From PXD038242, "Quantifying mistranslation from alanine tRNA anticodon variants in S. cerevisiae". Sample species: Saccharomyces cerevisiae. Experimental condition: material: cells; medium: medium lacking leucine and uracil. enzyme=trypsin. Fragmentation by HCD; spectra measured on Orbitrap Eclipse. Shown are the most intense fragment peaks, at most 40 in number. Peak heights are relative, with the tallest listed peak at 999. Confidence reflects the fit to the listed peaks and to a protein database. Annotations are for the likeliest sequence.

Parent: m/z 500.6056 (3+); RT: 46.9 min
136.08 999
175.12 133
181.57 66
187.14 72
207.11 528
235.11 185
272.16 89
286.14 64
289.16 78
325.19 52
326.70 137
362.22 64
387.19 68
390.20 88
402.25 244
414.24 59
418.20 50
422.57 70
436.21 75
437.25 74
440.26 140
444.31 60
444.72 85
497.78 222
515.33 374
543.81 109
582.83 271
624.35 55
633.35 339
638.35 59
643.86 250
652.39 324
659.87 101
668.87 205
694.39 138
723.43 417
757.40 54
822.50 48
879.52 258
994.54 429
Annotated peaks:
m/z 175.12: y1 +R
m/z 289.16: y2 +N
m/z 402.25: y3 +L
m/z 515.33: y4 +L
m/z 652.39: y5 +H
m/z 326.70: y5 2+
m/z 723.43: y6 +A
m/z 362.22: y6 2+
m/z 822.50: y7 +V
m/z 879.52: y8 +G
m/z 440.26: y8 2+
m/z 994.54: y9 +D
m/z 497.78: y9 2+
m/z 582.83: y10 2+ +K[+42.0106]
m/z 633.35: y11 2+ +T
m/z 422.57: y11 3+
m/z 668.87: y12 2+ +A
m/z 235.11: b2 +YA
m/z 624.35: y11-H2O 2+
m/z 659.87: y12-H2O 2+
m/z 207.11: a2
m/z 272.16: int(TK[+42.0106])
m/z 286.14: int(K[+42.0106]D)
m/z 387.19: int(TK[+42.0106]D)
m/z 136.08: immonium Y
Top hit: YATK[+42.0106]DGVAHLLNR
Conf.: 99%
Elemental formula: C66H106N20O20
Explained intensity: 82%
Bond coverage: 12 of 12
Organism: Saccharomyces cerevisiae